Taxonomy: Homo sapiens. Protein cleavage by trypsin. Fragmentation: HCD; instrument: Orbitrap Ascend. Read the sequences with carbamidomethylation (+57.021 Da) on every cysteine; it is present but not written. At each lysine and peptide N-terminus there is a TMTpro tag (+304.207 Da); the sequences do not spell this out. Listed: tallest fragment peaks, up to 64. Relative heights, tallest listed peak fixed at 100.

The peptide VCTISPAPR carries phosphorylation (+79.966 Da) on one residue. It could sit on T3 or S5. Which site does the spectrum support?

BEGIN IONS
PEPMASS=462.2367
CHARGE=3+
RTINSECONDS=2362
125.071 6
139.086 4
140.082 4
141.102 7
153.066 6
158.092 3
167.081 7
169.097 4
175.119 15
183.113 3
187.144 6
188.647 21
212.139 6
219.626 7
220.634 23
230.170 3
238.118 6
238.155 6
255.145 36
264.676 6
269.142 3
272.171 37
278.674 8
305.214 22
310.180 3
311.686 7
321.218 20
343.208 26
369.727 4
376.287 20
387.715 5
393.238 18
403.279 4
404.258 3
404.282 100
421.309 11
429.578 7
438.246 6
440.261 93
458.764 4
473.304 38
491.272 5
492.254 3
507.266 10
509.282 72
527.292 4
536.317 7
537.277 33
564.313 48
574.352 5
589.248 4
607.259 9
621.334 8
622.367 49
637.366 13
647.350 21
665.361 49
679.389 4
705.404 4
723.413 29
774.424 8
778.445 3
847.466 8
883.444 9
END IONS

Position of the modification: S5. Written out: VCTIS[+79.9663]PAPR. Ion(s) y5 at 607.259, b3 at 665.361 and b4 at 778.445: match for S5, no match for T3.

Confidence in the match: high, 99%
Matched peaks:
int(PA-CO): 141.102
y1-NH3: 158.092
int(PA): 169.097
y1: 175.119
y4 2+: 220.634
y2-NH3: 255.145
y2: 272.171
intact tag: 305.214
y6-H3PO4 2+: 311.686
y3: 343.208
a1: 376.287
b1: 404.282
precursor-H3PO4 3+: 429.578
y4: 440.261
y5-H3PO4: 509.282
a2: 536.317
b2: 564.313
y5-H2O: 589.248
y5: 607.259
y6-H3PO4: 622.367
a3: 637.366
b3-H2O: 647.350
b3: 665.361
y7-H3PO4: 723.413
b4: 778.445
b5-H3PO4: 847.466
y8-H3PO4: 883.444